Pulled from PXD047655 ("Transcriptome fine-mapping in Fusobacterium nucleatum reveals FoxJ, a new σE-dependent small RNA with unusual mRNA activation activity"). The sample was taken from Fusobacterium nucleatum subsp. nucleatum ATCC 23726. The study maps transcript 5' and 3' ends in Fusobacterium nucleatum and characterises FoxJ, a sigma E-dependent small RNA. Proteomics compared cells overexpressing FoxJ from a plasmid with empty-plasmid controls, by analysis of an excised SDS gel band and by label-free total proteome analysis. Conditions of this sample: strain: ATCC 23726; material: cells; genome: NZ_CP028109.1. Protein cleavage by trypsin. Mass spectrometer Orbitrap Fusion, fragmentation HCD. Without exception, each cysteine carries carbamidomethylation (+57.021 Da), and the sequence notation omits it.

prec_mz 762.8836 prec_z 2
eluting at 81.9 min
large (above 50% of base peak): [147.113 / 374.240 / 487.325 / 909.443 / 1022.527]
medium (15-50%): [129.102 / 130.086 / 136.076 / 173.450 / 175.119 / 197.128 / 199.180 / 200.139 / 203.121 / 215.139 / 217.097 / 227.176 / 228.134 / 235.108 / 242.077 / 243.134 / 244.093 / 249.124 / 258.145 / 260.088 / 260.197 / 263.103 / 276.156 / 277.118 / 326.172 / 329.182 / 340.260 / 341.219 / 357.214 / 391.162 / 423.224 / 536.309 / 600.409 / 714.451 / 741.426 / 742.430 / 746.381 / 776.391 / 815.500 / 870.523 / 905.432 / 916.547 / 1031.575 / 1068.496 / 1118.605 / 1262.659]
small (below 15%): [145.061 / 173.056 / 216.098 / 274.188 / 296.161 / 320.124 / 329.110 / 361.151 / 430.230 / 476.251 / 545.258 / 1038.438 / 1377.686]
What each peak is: y1-H2O = 129.102, y1-NH3 = 130.086, y1 = 147.113, a2 = 235.108, int DGS-H2O = 242.077, int DGS = 260.088, y2 = 260.197, b2 = 263.103, b3 = 320.124, int TNL = 329.182, int NLI = 341.219, y3-NH3 = 357.214, y3 = 374.240, int TTNL = 430.230, y4 = 487.325, y5 = 600.409, y6 = 714.451, y7 = 815.500, y8 = 916.547, y9 = 1031.575, b10 = 1038.438, y10 = 1118.605, y12 = 1262.659, y13 = 1377.686
What it could be:
#1 FDGSSDTTNLINLK | firm, 99%
Theoretical neutral mass: 1523.7468 Da | Intensity explained: 41% | Backbone bonds with an ion: 13 of 13 | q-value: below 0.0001 | From protein: Organic solvent tolerance protein OstA (HMPREF0397_0253, D5RAL8) | Species: Fusobacterium nucleatum | Neutral mass: 1523.753 Da | Order taken from the database: none
Apparently also in the isolation window: FENIIYNNTLER (2+, m/z 763.39): y1 = 175.119, b2 = 277.118, b3 = 391.162, y6 = 746.381, y7 = 909.443, y8 = 1022.527